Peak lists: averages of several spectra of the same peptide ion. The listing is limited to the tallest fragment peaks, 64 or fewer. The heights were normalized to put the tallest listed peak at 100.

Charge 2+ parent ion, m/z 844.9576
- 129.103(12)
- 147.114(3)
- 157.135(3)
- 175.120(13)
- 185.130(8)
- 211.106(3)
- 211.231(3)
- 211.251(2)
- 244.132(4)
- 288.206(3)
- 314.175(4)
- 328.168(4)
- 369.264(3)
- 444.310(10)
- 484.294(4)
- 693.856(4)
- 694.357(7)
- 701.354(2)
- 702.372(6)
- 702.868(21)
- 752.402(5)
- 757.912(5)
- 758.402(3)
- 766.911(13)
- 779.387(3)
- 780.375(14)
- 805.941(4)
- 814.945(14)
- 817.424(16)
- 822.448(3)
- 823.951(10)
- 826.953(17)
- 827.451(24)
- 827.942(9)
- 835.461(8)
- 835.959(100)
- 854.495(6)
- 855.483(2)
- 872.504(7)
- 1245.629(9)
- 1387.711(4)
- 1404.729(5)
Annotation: 175.12 (y1 +R); 288.21 (y2 +I); 444.31 (y3 +R); 872.50 (y7); 369.26 (b3 +VLR); 484.29 (b4 +D); 817.42 (b7 +FAD); 1245.63 (b11); 701.35 (b12²⁺ +R); 757.91 (b13²⁺ +I); 854.50 (y7-H2O); 855.48 (y7-NH3); 835.96 (parent-H2O²⁺); 314.18 (int. AEL); 758.40 (b13²⁺ isotope)
Proposed peptides:
1. VLRDFADAELDRIR | 99%
Molecular formula: C73H121N23O23
Theoretical neutral mass: 1687.9006 Da
Explained intensity: 46%
Backbone bonds with an ion: 6 of 13
Source protein: Ribonuclease G (rng, P0A9J0)
Protein positions: 219-232
Species: Escherichia coli

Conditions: The origin of the sample is Escherichia coli. Fragmented by HCD.